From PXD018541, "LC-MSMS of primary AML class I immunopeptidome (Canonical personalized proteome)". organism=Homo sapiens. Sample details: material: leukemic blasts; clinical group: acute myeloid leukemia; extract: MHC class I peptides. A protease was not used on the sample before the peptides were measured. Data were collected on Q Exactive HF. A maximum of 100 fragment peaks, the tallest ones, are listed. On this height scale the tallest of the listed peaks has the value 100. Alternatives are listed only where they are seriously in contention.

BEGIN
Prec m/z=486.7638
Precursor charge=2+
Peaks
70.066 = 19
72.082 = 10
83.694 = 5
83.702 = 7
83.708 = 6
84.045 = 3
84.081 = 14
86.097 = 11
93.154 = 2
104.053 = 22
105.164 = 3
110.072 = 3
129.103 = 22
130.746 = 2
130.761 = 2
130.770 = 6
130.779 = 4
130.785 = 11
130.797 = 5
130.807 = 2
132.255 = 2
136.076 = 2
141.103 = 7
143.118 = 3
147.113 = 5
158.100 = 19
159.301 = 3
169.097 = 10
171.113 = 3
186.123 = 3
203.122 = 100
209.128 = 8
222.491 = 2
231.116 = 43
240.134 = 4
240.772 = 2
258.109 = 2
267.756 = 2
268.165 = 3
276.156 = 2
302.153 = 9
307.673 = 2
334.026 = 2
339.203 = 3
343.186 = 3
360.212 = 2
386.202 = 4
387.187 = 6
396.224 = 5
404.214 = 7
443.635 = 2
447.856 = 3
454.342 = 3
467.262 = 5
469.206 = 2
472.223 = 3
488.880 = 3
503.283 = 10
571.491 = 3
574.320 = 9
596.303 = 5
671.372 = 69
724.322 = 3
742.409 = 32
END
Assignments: 147.113 is y1; 276.156 is y2; 404.214 is y3; 503.283 is y4; 574.320 is y5; 671.372 is y6; 742.409 is y7; 231.116 is b2; 302.153 is b3; 129.103 is y1-H2O; 386.202 is y3-H2O; 387.187 is y3-NH3; 203.122 is a2; 141.103 is int AP-CO; 143.118 is int VA-CO; 169.097 is int AP; 171.113 is int VA; 240.134 is int APA; 258.109 is int QE; 268.165 is int VAP; 339.203 is int VAPA; 396.224 is int PAVQ; 70.066 is imm P; 72.082 is imm V; 84.045 is imm E-H2O; 84.081 is imm K-NH3; 104.053 is imm M
Shortlist: {"MVAPAVQEK": "99%"}
Modified residues: none
Chemical formula: C42H73N11O13S
Precursor error: +2.1 ppm
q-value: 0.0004
Species: Homo sapiens